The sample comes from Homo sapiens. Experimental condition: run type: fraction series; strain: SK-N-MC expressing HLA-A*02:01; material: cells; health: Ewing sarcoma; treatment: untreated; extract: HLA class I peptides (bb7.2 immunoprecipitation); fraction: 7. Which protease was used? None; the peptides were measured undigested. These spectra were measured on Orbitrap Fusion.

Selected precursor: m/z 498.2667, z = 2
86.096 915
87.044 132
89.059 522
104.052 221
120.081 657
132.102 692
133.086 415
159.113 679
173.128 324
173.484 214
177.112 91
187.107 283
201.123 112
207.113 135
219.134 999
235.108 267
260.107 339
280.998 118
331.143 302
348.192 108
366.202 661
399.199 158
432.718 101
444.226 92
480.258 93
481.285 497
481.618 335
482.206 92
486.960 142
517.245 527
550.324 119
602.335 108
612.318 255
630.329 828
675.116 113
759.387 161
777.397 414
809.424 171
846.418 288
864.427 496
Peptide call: SVMQAIFSI
Conf.: very high
PTMs: none
Elemental formula: C45H74N10O13S
Calculated mass: 994.5158 Da
Mass error: +3.1 ppm
Matched intensity: 75%
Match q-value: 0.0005
From protein: Ubiquitin carboxyl-terminal hydrolase 13 (USP13, Q92995)
Residues: 349-357
Organism: Homo sapiens
Order taken from the database: S1-V2, M3-Q4
Identified fragments: 86.10 immonium L/I, 104.05 immonium M, 120.08 immonium F, 132.10 y1, 159.11 a2, 187.11 b2, 201.12 y2-H2O, 207.11 internal FS-CO, 219.13 y2, 235.11 internal FS, 260.11 internal MQ, 331.14 internal MQA, 348.19 y3-H2O, 366.20 y3, 444.23 internal MQAI, 517.25 b5, 550.32 y5, 602.34 a6, 612.32 b6-H2O, 630.33 b6, 759.39 b7-H2O, 777.40 b7, 809.42 y7, 846.42 b8-H2O, 864.43 b8